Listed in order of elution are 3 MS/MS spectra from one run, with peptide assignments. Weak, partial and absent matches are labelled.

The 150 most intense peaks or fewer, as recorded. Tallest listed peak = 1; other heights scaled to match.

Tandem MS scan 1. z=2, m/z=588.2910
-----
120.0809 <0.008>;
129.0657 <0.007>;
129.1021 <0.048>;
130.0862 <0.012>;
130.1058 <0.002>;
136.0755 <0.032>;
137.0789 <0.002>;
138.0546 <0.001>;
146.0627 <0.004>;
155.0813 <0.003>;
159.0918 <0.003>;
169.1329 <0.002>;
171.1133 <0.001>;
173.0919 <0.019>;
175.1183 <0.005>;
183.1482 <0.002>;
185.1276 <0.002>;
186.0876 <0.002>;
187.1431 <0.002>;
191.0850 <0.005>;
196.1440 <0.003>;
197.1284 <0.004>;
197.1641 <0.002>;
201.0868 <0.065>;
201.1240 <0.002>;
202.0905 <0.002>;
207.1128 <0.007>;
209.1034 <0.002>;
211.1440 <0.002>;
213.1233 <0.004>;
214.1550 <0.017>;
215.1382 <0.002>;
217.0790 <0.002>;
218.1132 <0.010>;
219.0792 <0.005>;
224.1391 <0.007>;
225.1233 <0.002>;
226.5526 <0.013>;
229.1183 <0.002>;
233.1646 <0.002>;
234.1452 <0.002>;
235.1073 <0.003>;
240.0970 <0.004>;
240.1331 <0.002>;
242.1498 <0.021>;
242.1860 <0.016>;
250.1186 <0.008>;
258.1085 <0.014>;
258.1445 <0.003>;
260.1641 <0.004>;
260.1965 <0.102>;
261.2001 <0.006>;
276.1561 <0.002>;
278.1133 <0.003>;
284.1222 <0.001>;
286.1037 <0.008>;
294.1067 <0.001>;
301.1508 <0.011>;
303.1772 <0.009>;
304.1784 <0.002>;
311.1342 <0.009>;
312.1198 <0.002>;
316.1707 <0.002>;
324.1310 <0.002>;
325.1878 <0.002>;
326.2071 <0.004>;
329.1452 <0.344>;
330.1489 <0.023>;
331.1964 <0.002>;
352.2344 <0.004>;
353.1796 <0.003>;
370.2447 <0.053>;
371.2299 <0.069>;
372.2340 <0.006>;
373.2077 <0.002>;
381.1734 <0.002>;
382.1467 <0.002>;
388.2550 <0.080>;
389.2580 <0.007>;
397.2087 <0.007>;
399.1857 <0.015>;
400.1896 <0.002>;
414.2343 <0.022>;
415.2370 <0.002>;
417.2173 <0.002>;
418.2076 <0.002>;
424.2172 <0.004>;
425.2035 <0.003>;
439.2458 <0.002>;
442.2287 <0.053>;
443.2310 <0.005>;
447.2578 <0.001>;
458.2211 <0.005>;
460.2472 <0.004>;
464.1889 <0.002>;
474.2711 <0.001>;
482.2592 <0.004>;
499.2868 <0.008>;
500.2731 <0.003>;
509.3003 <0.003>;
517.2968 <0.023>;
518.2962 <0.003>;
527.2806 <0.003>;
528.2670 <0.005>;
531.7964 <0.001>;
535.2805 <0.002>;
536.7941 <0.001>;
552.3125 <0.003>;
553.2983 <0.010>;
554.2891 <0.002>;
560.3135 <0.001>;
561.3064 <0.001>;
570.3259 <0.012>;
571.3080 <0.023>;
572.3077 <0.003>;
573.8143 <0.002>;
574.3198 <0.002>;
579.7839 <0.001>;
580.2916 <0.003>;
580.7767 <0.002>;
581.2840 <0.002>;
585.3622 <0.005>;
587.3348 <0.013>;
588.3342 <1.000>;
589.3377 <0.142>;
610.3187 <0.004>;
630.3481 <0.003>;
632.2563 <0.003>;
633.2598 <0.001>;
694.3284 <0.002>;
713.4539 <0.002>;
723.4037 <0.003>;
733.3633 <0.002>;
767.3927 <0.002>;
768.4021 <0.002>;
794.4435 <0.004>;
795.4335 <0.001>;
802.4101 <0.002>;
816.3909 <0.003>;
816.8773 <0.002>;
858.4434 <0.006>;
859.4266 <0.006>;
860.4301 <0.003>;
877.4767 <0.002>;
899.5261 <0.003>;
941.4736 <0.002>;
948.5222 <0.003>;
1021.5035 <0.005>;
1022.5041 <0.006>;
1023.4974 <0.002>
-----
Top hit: YAM(ox)ALYNVSK
Confidence: weak, 60%
Close rivals: anything else - weak, 40%
Measured neutral mass: 1174.567 Da
Annotation:
y1-H2O 129.10
y1-NH3 130.09
y1-H2O+i 130.11
imm(Y) 136.08
imm(Y)+i 137.08
a2 207.11
y2 234.15
b2 235.11
b3 382.15
y4 447.26
parent-NH3^2 579.78
y5 610.32
y6 723.40
y7 794.44
y8-CH4SO 877.48
y8 941.47

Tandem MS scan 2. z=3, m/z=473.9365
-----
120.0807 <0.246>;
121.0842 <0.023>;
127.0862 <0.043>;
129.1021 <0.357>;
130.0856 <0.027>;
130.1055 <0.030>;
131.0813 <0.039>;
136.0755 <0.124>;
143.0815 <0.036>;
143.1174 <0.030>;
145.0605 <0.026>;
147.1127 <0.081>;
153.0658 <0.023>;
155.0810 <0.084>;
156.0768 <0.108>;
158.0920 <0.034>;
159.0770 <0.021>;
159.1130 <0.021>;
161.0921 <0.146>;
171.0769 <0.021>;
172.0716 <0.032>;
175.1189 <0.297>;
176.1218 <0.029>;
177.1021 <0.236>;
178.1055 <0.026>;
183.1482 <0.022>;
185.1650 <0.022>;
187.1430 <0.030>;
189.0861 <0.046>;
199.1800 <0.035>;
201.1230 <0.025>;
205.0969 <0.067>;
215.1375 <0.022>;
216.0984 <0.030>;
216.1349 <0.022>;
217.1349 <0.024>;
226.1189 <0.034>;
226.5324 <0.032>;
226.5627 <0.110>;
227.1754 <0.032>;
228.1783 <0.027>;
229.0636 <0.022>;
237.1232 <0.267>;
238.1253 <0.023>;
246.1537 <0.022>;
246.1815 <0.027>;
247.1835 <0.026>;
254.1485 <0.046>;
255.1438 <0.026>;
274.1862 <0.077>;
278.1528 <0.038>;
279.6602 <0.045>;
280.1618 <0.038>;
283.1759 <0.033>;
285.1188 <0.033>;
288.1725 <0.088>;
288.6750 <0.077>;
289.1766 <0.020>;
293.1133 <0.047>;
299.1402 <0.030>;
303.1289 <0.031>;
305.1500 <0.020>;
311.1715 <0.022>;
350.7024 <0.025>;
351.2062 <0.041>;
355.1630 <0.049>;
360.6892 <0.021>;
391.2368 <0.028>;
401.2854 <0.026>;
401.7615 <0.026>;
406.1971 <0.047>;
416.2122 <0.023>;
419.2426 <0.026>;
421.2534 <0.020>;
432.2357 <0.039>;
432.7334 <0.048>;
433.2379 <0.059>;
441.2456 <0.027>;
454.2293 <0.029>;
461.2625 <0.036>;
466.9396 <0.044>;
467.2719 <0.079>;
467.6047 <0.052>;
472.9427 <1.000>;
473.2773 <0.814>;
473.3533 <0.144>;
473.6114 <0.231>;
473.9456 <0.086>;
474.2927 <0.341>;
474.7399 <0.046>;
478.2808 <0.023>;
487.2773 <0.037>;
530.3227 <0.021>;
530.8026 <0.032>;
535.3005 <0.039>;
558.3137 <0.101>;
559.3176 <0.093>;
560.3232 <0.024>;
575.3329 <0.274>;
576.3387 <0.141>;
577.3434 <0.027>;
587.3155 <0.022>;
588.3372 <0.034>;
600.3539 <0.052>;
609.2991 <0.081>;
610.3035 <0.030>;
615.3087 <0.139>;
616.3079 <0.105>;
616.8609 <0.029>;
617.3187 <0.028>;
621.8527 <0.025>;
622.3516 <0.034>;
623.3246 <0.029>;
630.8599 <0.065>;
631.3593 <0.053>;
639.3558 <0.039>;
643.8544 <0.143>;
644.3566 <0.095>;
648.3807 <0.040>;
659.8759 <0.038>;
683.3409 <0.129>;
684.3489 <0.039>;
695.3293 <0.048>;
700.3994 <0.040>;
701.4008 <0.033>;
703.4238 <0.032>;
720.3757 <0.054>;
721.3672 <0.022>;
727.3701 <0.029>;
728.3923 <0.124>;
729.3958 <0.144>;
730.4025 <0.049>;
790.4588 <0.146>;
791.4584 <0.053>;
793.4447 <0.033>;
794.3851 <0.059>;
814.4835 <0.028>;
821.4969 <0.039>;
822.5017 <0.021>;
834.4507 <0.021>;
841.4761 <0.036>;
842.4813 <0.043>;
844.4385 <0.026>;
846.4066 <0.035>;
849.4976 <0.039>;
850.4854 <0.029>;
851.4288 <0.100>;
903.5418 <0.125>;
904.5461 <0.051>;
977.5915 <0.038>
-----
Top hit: TSGGTILSKPVGFR
Confidence: very strong, 99%
Theoretical neutral mass: 1418.7882 Da | Cleavages seen: 9 of 13 | Measured neutral mass: 1418.788 Da | Order taken from the database: T5-I6, V11-F13
Annotation:
imm(F) 120.08
imm(F)+i 121.08
y1-NH3 158.09
a2 161.09
b2-H2O 171.08
y1 175.12
y1+i 176.12
b2 189.09
internal-GGT 216.10
internal-PVG 254.15
y5-NH3^2 279.66
b4-H2O 285.12
y5^2 288.17
b4 303.13
y4 478.28
y5-NH3 558.31
y5 575.33
y5+i 576.34
y5+2i 577.34
y13^2 659.88
y6 703.42
y7 790.46
y7+i 791.46
y8 903.54
y8+i 904.55
Another precursor seems to contribute: NGELNFVR (2+), giving b2 172.07, y2 274.19, y3 421.25, y4 535.30, y5 648.38, y7 834.45

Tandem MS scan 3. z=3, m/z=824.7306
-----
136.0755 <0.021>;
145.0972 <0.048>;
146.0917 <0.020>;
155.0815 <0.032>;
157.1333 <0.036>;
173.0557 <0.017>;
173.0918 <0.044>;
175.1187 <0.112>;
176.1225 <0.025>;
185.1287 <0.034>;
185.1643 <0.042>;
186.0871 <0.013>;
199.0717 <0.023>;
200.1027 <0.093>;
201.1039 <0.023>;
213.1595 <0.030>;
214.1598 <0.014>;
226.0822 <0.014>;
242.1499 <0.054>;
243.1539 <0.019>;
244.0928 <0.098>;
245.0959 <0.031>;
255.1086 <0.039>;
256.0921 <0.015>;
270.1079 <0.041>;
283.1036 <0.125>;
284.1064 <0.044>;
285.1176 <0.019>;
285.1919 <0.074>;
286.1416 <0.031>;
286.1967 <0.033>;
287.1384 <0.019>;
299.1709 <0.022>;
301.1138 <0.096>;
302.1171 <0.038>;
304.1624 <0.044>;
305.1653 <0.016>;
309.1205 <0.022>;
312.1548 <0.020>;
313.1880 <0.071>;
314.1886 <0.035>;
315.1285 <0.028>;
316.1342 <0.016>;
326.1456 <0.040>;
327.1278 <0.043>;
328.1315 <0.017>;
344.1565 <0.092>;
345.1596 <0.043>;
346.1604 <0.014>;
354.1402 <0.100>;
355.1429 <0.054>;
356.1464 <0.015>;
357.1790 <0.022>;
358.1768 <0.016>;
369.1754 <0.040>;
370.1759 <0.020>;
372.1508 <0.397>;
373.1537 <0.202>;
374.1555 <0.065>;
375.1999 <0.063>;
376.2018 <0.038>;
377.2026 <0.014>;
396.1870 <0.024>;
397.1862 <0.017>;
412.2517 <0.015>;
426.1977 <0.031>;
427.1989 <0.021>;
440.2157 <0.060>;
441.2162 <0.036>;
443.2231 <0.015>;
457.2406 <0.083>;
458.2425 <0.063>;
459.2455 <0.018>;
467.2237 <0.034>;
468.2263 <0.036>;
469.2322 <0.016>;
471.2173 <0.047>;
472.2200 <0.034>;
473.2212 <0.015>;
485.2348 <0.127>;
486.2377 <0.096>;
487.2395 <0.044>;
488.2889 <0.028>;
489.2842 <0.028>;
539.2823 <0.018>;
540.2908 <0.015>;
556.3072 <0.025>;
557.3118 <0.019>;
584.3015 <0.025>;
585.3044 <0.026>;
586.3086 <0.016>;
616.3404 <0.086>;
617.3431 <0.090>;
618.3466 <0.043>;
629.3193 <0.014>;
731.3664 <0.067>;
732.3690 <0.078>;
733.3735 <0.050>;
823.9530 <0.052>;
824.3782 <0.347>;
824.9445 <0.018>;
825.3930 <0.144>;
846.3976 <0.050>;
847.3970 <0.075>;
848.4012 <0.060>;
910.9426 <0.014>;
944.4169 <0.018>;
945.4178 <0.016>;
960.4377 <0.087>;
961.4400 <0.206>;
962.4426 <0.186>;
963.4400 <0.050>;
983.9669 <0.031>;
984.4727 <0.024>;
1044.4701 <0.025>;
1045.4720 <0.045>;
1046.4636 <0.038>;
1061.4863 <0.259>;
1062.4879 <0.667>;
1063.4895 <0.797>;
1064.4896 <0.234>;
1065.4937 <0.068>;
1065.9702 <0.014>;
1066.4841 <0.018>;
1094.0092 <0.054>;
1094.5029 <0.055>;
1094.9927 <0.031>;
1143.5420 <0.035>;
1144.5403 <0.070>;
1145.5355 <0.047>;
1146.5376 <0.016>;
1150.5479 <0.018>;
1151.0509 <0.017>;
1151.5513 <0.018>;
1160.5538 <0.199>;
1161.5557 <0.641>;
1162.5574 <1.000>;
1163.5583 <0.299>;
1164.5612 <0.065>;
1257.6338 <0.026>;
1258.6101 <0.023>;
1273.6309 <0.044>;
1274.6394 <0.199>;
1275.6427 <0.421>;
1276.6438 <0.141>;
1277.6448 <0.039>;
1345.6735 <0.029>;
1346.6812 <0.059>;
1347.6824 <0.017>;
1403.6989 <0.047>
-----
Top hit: TAIGYFEVEGEKKEASDEDVQK
Confidence: weak, 60%
Close rivals: anything else - weak, 40%
Measured neutral mass: 2471.170 Da
Annotation:
imm(Y) 136.08
a2 145.10
b2-H2O 155.08
b2 173.09
y17^2 983.97
y17^2+i 984.47
y19^2 1094.01
y19^2+i 1094.50
y20^2 1150.55
y20^2+i 1151.05
y20^2+2i 1151.55
y11-H2O 1258.61

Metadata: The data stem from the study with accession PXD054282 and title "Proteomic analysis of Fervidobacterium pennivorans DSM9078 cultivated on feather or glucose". Sample: Fervidobacterium pennivorans DSM 9078. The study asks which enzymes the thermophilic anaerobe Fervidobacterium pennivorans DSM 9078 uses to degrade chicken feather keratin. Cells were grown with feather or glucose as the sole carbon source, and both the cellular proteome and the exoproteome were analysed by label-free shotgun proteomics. Experimental condition: strain: DSM 9078; genome: CP003260. Digestion of the proteins employed trypsin. The peptides were measured on Orbitrap Exploris 480.